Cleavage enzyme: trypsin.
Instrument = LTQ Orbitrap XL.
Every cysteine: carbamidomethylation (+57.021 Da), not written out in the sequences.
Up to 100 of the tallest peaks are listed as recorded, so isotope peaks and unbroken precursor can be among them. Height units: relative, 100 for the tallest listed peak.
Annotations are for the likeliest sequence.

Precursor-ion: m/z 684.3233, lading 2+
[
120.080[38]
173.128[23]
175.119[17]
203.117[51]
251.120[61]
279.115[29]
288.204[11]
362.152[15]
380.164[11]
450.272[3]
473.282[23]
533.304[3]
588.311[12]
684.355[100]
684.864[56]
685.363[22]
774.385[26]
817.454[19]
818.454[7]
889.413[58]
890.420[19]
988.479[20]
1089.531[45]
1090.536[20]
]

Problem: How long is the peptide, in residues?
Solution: Its length is 11 residues.

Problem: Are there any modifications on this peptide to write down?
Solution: No, there is none to report.

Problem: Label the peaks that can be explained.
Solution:
175.119 y1
288.204 y2
473.282 y4
588.311 y5
774.385 y6
889.413 y7
988.479 y8
1089.531 y9
279.115 b2
380.164 b3
362.152 b3-H2O
251.120 a2
120.080 immonium F
890.420 y7 13C
1090.536 y9 13C

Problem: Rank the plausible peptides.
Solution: FMTVDWDGQIR
Estimated confidence: confident

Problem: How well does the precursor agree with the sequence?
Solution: The theoretical m/z is 684.3243, which gives an error of -1.4 ppm.

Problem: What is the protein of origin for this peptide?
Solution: Phosphoglucomutase (pgm, Q88GY7), residues 269 to 279.

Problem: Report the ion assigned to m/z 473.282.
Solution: m/z 473.282 is identified as y4, representing the last 4 residues (GQIR), charge 1+.